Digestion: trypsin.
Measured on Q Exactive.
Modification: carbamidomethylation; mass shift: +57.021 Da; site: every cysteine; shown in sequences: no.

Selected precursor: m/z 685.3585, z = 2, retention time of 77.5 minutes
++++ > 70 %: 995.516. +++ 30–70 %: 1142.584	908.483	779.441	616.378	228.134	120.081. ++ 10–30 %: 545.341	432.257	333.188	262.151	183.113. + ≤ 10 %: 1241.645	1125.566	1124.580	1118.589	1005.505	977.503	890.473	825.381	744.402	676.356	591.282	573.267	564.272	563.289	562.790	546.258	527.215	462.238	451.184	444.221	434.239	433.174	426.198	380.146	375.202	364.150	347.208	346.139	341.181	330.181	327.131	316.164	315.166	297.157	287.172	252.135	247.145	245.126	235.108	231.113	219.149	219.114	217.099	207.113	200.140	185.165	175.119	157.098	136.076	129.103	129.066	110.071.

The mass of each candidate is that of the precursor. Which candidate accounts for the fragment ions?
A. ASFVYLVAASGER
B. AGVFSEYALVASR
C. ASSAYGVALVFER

AGVFSEYALVASR, option B. Matched ions (b and y): 1 for A, 17 for B and 1 for C.

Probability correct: 99%
Peak labels:
- immonium F, 120.081
- b2, 129.066
- int. GV-CO, 129.103
- immonium Y, 136.076
- int. GV, 157.098
- y1, 175.119
- a3, 200.140
- int. FS-CO, 207.113
- int. FS-H2O, 217.099
- int. VF-CO, 219.149
- b3, 228.134
- int. FS, 235.108
- y2-NH3, 245.126
- int. VF, 247.145
- y2, 262.151
- y3-NH3, 316.164
- y3, 333.188
- int. FSE-H2O, 346.139
- a4, 347.208
- int. FSE, 364.150
- b4, 375.202
- int. SEY, 380.146
- y4, 432.257
- a5, 434.239
- b5-H2O, 444.221
- int. SEYA, 451.184
- b5, 462.238
- int. FSEY, 527.215
- y5, 545.341
- y10-H2O++, 562.790
- y10-H2O++ isotope, 563.289
- b6-H2O, 573.267
- b6, 591.282
- y6, 616.378
- precursor-H2O++, 676.356
- y7, 779.441
- b8, 825.381
- y8-H2O, 890.473
- y8, 908.483
- y9-H2O, 977.503
- y9, 995.516
- y10-H2O, 1124.580
- y10-NH3, 1125.566
- y10, 1142.584
- y11, 1241.645